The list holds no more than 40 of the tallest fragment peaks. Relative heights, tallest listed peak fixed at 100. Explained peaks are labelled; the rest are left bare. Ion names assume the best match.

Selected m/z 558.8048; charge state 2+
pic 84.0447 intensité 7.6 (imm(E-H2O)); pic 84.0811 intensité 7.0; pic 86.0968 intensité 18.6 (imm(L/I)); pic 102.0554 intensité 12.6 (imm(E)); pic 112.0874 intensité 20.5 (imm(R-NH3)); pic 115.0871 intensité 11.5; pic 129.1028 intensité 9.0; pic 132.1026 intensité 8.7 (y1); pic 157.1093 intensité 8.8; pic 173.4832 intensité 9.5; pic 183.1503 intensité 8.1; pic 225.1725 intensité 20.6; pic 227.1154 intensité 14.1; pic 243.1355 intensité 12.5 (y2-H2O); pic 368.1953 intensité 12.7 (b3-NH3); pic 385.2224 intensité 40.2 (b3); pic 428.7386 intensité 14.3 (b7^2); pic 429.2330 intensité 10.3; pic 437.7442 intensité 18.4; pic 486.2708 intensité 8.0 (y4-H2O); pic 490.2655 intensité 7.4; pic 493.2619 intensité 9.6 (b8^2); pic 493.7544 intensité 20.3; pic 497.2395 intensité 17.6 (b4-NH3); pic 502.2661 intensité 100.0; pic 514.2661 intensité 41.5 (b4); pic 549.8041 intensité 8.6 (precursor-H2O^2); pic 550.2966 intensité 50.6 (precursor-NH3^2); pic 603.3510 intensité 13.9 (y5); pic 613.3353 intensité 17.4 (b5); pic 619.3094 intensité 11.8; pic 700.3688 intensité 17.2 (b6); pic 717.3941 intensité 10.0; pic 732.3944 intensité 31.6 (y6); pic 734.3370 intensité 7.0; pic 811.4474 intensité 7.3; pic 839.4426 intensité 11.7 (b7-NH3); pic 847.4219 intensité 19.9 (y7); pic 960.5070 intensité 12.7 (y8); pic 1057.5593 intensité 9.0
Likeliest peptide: RLDEVSREL
Conf.: 99%
Elemental formula: C46H81N15O17; Mass error: +1.4 ppm; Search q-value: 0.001; Protein: Ribosome-binding protein 1 (RRBP1, Q9P2E9); Taxon: Homo sapiens; Residues whose order the peaks leave open: none

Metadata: Sample: Homo sapiens. Experimental condition: run type: fraction series; strain: SK-N-MC expressing HLA-A*02:01; material: cells; health: Ewing sarcoma; treatment: interferon gamma; dose: 100 IU/mL; time: 24 h; extract: HLA class I peptides (bb7.2 immunoprecipitation); fraction: 6. The analysis was done without digesting the sample with a protease. Fragmentation by HCD; spectra measured on Orbitrap Fusion.